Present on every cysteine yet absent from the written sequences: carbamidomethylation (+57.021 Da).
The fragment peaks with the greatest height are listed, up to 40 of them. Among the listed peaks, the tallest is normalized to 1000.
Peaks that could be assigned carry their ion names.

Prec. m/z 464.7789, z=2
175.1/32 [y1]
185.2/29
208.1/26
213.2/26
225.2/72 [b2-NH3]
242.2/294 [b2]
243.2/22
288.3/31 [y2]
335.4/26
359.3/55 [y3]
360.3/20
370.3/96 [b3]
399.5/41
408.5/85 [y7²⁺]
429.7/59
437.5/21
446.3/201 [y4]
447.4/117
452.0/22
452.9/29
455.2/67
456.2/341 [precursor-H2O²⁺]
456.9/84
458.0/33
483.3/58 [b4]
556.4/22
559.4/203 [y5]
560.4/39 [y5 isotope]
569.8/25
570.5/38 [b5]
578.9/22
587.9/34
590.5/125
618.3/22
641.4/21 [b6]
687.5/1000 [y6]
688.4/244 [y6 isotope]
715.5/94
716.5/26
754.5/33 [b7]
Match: LQQLSAIR 90%
PTMs: none
Error: -7.4 ppm
Bond coverage: 7 of 7
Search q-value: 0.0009
Source protein: Myosin heavy chain, non-muscle (CGI_10008717, K1QXX7)
Protein positions: 574-581
Measured neutral mass: 927.543 Da

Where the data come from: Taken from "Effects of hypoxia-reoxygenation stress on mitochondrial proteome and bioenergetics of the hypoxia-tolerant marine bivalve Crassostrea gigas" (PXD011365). The origin of the sample is Magallana gigas. Experimental condition: material: gill mitochondria; extract: phosphoprotein-enriched mitochondrial proteins. Protein cleavage by trypsin. Spectra were acquired by CID fragmentation. Low-resolution MS/MS; allow 0.5 m/z on fragment masses.